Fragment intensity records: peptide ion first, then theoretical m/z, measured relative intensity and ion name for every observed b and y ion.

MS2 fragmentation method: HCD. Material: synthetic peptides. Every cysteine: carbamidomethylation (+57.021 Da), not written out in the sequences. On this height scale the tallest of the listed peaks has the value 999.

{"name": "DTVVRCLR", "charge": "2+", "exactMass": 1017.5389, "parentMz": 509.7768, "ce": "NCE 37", "mass": [175.119, 217.082, 288.203, 302.671, 316.150, 352.205, 401.739, 415.219, 448.234, 452.263, 571.320, 604.335, 731.350, 844.435], "intensity": [300, 240, 50, 20, 70, 40, 70, 20, 180, 999, 60, 20, 80, 50], "annotation": ["y1", "b2", "y2", "y4++", "b3", "y5++", "y6++", "b4", "y3", "y7++", "b5", "y4", "b6", "b7"]}

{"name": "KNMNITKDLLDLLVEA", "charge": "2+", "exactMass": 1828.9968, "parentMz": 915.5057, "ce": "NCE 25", "mass": [219.098, 318.166, 431.250, 544.334, 601.313, 643.842, 700.384, 702.360, 756.926, 806.461, 830.455, 870.982, 945.482, 1058.566, 1171.650, 1286.677, 1399.761], "intensity": [29, 88, 59, 29, 176, 88, 264, 59, 705, 999, 29, 676, 59, 59, 59, 59, 29], "annotation": ["y2", "y3", "y4", "y5", "b5", "b11++", "b12++", "b6", "b13++", "b14++", "b7", "b15++", "b8", "b9", "b10", "b11", "b12"]}

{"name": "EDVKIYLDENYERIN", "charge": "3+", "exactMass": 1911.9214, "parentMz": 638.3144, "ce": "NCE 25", "mass": [133.061, 245.077, 246.145, 347.680, 402.246, 404.701, 469.222, 531.289, 585.324, 610.296, 691.827, 694.352, 748.388, 785.399, 808.395, 834.399, 861.472, 890.941, 892.447, 937.437, 976.499, 1052.464, 1105.541, 1219.584], "intensity": [500, 230, 110, 190, 270, 110, 50, 999, 100, 80, 40, 599, 160, 90, 450, 140, 80, 170, 50, 130, 170, 120, 140, 120], "annotation": ["y1", "b2", "y2", "y5++", "y3", "y6++", "y7++", "y4", "b5", "b10++", "b11++", "y5", "b6", "y12++", "y6", "b13++", "b7", "b14++", "y14++", "y7", "b8", "y8", "b9", "b10"]}

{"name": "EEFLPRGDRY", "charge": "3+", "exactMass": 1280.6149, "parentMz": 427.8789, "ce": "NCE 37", "mass": [182.081, 259.092, 333.670, 338.182, 382.196, 438.738, 510.231, 512.272, 576.793, 763.385], "intensity": [50, 20, 50, 190, 999, 390, 160, 450, 50, 20], "annotation": ["y1", "b2", "y5++", "y2", "y6++", "y7++", "y4", "y8++", "y9++", "y6"]}

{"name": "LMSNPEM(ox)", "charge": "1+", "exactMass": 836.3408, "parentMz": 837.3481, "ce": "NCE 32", "mass": [166.053, 245.132, 295.096, 332.164, 392.149, 446.207, 506.192, 543.260, 672.302], "intensity": [120, 60, 80, 20, 999, 20, 60, 10, 20], "annotation": ["y1", "b2", "y2", "b3", "y3", "b4", "y4", "b5", "b6"]}

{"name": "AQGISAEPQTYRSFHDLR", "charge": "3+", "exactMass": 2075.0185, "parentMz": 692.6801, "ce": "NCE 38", "mass": [175.119, 200.103, 257.124, 288.203, 403.230, 540.289, 710.360, 774.389, 774.881, 810.400, 853.916, 910.458, 938.969], "intensity": [200, 280, 260, 999, 30, 10, 240, 40, 30, 60, 250, 60, 190], "annotation": ["y1", "b2", "b3", "y2", "y3", "y4", "y11++", "y6", "y12++", "y13++", "y14++", "y15++", "y16++"]}

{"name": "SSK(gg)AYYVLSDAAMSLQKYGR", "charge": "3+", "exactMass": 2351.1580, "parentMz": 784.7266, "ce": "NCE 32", "mass": [175.119, 232.140, 395.204, 417.209, 488.246, 491.761, 523.299, 527.279, 562.798, 651.357, 663.827, 720.369, 764.441, 769.903, 814.373, 851.435, 913.441, 932.967, 968.485, 982.514, 1026.526, 1053.551, 1089.554, 1124.588, 1239.615, 1326.647, 1439.731, 1538.800], "intensity": [110, 120, 180, 290, 170, 90, 170, 100, 80, 150, 260, 500, 150, 350, 120, 999, 130, 619, 490, 420, 70, 330, 60, 260, 220, 440, 290, 70], "annotation": ["y1", "y2", "y3", "b3", "b4", "y8++", "y4", "y9++", "y10++", "y5", "y12++", "y13++", "y6", "y14++", "b6", "y15++", "b7", "y16++", "y17++", "y8", "b8", "y9", "y18++", "y10", "y11", "y12", "y13", "y14"]}

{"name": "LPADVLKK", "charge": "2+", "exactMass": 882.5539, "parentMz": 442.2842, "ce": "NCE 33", "mass": [147.113, 211.144, 275.208, 385.742, 388.292, 397.208, 487.360, 496.277, 602.387, 673.424, 770.477], "intensity": [460, 60, 170, 999, 70, 40, 90, 160, 180, 460, 410], "annotation": ["y1", "b2", "y2", "y7++", "y3", "b4", "y4", "b5", "y5", "y6", "y7"]}

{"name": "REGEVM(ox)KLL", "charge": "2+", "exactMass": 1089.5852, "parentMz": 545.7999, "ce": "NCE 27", "mass": [245.186, 359.663, 373.281, 423.711, 472.215, 480.253, 571.283, 718.319, 846.414], "intensity": [114, 45, 45, 136, 45, 999, 136, 386, 318], "annotation": ["y2", "b6++", "y3", "b7++", "b4", "b8++", "b5", "b6", "b7"]}

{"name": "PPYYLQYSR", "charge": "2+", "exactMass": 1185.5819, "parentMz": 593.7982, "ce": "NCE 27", "mass": [175.119, 195.113, 262.151, 358.176, 425.214, 496.745, 521.239, 545.272, 553.273, 634.324, 666.357, 762.382, 829.420, 992.484, 1012.477, 1089.536], "intensity": [40, 50, 20, 60, 50, 30, 40, 999, 100, 40, 190, 30, 290, 260, 20, 500], "annotation": ["y1", "b2", "y2", "b3", "y3", "y7++", "b4", "y8++", "y4", "b5", "y5", "b6", "y6", "y7", "b8", "y8"]}

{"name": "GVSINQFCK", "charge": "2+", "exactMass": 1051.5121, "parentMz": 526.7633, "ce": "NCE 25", "mass": [147.113, 157.097, 244.129, 307.143, 348.660, 357.213, 405.202, 448.718, 454.212, 471.256, 498.253, 582.270, 696.313, 809.397, 896.429, 906.414], "intensity": [110, 340, 170, 110, 30, 20, 40, 220, 120, 10, 20, 90, 739, 190, 999, 10], "annotation": ["y1", "b2", "b3", "y2", "y5++", "b4", "y6++", "y7++", "y3", "b5", "y8++", "y4", "y5", "y6", "y7", "b8"]}

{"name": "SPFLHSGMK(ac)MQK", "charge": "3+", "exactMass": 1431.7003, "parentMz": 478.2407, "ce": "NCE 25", "mass": [147.113, 185.092, 275.171, 291.655, 363.682, 406.212, 426.209, 494.739, 514.255, 551.281, 576.317, 579.775, 582.303, 624.815, 673.341, 764.379, 851.411, 988.470], "intensity": [58, 159, 14, 43, 14, 43, 72, 246, 43, 174, 87, 14, 43, 999, 434, 87, 159, 29], "annotation": ["y1", "b2", "y2", "b5++", "b7++", "y3", "y7++", "y8++", "b9++", "y9++", "y4", "b10++", "b5", "y10++", "y11++", "y6", "y7", "y8"]}